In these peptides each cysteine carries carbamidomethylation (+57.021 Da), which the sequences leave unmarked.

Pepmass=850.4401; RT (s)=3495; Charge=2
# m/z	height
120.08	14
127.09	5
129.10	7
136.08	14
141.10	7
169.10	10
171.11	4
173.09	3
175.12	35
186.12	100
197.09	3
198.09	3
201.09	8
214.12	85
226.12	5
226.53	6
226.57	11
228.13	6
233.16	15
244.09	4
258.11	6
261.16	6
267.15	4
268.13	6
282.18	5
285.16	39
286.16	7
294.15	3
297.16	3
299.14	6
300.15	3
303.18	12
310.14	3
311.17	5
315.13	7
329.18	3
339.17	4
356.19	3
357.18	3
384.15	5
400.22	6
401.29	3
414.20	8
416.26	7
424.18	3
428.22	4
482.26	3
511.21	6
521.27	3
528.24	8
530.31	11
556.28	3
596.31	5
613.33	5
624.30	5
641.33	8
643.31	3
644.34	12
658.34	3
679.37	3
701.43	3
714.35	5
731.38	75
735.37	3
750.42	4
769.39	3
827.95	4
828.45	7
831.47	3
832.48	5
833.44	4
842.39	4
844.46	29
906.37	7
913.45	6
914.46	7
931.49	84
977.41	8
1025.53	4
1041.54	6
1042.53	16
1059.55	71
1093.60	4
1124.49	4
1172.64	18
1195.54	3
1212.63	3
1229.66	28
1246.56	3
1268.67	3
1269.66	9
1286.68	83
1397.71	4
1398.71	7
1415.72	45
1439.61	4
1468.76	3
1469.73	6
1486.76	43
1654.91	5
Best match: NVAEGGLQSISNNLQR [firm]
Molecular formula: C69H118N24O26
Theoretical neutral mass: 1698.8649 Da
Error: +0.4 ppm
Matched intensity: 78%
Cleavages seen: 14 of 15
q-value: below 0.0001
Protein: Flagellin (Ferpe_1847, H9UEF4)
Location: 71-86
Observed mass: 1698.866 Da
Cleavage: one end was not made by the enzyme
Order taken from the database: N1-V2
Ion assignments:
175.12,y1
303.18,y2
416.26,y3
530.31,y4
644.34,y5
731.38,y6
844.46,y7
931.49,y8
1059.55,y9
1172.64,y10
1229.66,y11
1286.68,y12
1415.72,y13
1486.76,y14
214.12,b2
285.16,b3
414.20,b4
528.24,b6
641.33,b7
769.39,b8
714.35,y6-17
914.46,y8-17
1041.54,y9-18
1042.53,y9-17
521.27,y9-18^2
1212.63,y11-17
1268.67,y12-18
1269.66,y12-17
1469.73,y14-17
735.37,y14-17^2
197.09,b2-17
267.15,b3-18
268.13,b3-17
511.21,b6-17
624.30,b7-17
186.12,a2
613.33,a7
171.11,int. VA
173.09,int. AE-28
201.09,int. AE
228.13,int. NL
244.09,int. EGG
258.11,int. AEG
300.15,int. VAE
311.17,int. LQS-18
315.13,int. AEGG
329.18,int. LQS
356.19,int. NLQ
357.18,int. VAEG

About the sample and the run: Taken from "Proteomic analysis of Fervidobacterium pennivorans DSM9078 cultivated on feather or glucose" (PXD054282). Source organism: Fervidobacterium pennivorans DSM 9078. Experimental condition: strain: DSM 9078; genome: CP003260. Enzymatic digestion was performed using trypsin. Instrument | Orbitrap Exploris 480.